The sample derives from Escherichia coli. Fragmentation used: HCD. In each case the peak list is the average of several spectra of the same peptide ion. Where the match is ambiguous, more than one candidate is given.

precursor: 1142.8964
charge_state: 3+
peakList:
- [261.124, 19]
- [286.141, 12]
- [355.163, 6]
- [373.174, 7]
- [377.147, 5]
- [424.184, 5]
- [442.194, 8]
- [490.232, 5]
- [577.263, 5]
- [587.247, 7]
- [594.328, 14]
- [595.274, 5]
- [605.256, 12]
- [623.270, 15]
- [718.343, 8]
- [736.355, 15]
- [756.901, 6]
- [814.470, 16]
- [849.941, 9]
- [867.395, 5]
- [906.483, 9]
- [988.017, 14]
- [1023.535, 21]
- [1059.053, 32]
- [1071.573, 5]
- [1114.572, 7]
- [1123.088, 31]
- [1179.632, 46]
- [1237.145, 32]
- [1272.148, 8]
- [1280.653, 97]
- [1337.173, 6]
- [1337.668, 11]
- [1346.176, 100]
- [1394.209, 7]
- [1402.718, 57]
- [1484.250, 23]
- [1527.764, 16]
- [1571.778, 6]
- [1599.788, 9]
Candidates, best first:
1) DIGSSYLMSDLQAAYLWAQLEAADRINQQR - confident
PTMs: none
Calculated monoisotopic mass: 3425.6674 Da
Explained intensity: 91%
Stretches of unproven order: D1-I2, A18-E21, A22-D24, R25-R30
Peaks accounted for:
m/z 286.141: b3+
m/z 355.163: b4-H2O+
m/z 373.174: b4+
m/z 442.194: b5-H2O+
m/z 595.274: a6+
m/z 605.256: b6-H2O+
m/z 623.270: b6+
m/z 718.343: b7-H2O+
m/z 736.355: b7+
m/z 756.901: y13++
m/z 814.470: y6+
m/z 849.941: y14++
m/z 867.395: b8+
m/z 906.483: y15++
m/z 988.017: y16++
m/z 1023.535: y17++
m/z 1059.053: y18++
m/z 1071.573: y9+
m/z 1114.572: y19-NH3++
m/z 1123.088: y19++
m/z 1179.632: y20++
m/z 1237.145: y21++
m/z 1272.148: y22-NH3++
m/z 1280.653: y22++
m/z 1337.173: y23-H2O++
m/z 1337.668: y23-NH3++
m/z 1346.176: y23++
m/z 1394.209: y24-NH3++
m/z 1402.718: y24++
m/z 1484.250: y25++
m/z 1527.764: y26++
m/z 1599.788: y28++